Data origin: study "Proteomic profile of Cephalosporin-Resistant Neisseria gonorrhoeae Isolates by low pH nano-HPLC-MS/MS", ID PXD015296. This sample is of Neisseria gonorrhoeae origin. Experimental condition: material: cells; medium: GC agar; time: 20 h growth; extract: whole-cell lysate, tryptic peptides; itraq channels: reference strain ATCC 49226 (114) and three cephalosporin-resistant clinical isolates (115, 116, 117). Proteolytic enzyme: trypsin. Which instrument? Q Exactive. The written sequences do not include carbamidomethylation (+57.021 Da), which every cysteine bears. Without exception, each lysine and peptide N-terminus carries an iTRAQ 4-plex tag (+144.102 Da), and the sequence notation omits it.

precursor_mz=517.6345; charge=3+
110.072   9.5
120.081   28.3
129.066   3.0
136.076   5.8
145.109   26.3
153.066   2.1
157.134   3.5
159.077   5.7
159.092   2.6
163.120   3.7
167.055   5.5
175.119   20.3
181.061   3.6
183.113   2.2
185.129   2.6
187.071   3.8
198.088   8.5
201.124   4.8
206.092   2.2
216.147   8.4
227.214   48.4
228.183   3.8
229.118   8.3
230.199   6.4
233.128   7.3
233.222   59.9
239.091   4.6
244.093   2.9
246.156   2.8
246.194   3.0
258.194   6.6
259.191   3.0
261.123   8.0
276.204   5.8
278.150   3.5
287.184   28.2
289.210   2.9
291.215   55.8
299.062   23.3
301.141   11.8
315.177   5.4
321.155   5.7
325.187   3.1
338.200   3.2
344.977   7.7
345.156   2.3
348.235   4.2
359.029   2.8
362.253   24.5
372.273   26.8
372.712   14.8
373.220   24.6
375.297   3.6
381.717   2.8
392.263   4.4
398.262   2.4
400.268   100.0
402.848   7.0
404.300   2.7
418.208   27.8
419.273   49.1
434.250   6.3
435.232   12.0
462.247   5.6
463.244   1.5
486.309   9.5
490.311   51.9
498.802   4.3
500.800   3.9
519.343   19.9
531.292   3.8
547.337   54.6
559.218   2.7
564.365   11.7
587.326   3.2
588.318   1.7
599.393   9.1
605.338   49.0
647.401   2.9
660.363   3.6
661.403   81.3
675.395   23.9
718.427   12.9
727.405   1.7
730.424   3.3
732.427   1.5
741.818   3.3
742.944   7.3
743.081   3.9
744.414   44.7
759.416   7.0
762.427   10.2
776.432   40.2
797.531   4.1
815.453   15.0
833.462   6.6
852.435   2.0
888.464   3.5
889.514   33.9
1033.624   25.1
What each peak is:
400.268 → b3
291.215 → y1
547.337 → b4
490.311 → y4
419.273 → y3
605.338 → y5
744.414 → b6-H2O
120.081 → imm F
287.184 → b2
372.273 → a3
145.109 → intact tag
362.253 → y2
675.395 → b5
519.343 → a4
815.453 → b7-H2O
718.427 → y6
762.427 → b6
216.147 → b1
229.118 → int(ID)
833.462 → b7
159.077 → int(SA)
201.124 → int(ID-CO)
187.071 → int(DA)
157.134 → int(AL-CO)
587.326 → y5-H2O
259.191 → a2
129.066 → int(AG)
244.093 → int(DAG)
647.401 → a5
185.129 → int(AL)
Leading candidate: AALFQSAIDAGAK - very likely
Theoretical neutral mass: 1549.8708 Da; Precursor error: +7.0 ppm; Explained intensity: 50%; Bonds covered: 12 of 12; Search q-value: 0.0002; Neutral mass: 1549.882 Da